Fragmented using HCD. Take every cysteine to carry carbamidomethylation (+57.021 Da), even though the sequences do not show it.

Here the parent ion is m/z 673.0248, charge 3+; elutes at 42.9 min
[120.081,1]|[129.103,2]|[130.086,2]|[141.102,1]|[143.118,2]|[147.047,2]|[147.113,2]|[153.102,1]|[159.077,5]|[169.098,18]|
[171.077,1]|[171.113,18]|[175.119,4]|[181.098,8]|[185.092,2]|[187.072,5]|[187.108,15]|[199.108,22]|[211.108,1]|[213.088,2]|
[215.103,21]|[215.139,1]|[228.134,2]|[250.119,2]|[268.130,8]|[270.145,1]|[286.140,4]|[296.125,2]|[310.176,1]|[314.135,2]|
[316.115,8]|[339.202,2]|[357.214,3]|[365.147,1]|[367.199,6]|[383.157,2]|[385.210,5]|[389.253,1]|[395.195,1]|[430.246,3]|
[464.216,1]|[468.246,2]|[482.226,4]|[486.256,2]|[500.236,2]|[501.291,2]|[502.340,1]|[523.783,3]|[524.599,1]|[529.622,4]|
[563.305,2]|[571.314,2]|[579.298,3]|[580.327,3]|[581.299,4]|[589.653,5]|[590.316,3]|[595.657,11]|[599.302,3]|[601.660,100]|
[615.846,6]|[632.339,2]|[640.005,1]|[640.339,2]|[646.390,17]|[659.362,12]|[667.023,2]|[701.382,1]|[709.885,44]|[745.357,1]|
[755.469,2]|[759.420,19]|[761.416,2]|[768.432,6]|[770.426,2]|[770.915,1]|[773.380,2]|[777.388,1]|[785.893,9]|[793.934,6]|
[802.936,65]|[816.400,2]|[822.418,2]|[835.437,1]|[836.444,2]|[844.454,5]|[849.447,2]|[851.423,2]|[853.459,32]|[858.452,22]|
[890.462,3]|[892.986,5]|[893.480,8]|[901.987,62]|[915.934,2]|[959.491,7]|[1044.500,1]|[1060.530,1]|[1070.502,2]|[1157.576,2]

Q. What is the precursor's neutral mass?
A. Neutral mass = 3 × (m/z − 1.00728) = 2016.053 Da.

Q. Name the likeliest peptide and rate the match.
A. VDPTSVTSALREDGSLTIR [99%]

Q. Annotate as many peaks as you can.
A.
m/z 175.119: y1
m/z 389.253: y3
m/z 502.340: y4
m/z 646.390: y6
m/z 761.416: y7
m/z 890.462: y8
m/z 523.783: y9++
m/z 580.327: y10++
m/z 615.846: y11++
m/z 659.362: y12++
m/z 709.885: y13++
m/z 759.420: y14++
m/z 802.936: y15++
m/z 853.459: y16++
m/z 901.987: y17++
m/z 601.660: y17+++
m/z 959.491: y18++
m/z 640.005: y18+++
m/z 215.103: b2
m/z 500.236: b5
m/z 599.302: b6
m/z 793.934: y15-H2O++
m/z 844.454: y16-H2O++
m/z 892.986: y17-H2O++
m/z 893.480: y17-NH3++
m/z 395.195: b4-H2O
m/z 482.226: b5-H2O
m/z 581.299: b6-H2O
m/z 187.108: a2
m/z 571.314: a6
m/z 667.023: parent-H2O+++
m/z 159.077: internal-SA
m/z 171.113: internal-PT-CO
m/z 181.098: internal-PT-H2O
m/z 185.092: internal-DP-CO
m/z 199.108: internal-PT
m/z 213.088: internal-DP
m/z 215.139: internal-LT
m/z 268.130: internal-PTS-H2O
m/z 286.140: internal-PTS
m/z 296.125: internal-DPT-H2O
m/z 314.135: internal-DPT
m/z 385.210: internal-PTSV
m/z 486.256: internal-PTSVT
m/z 640.339: y18+++ 13C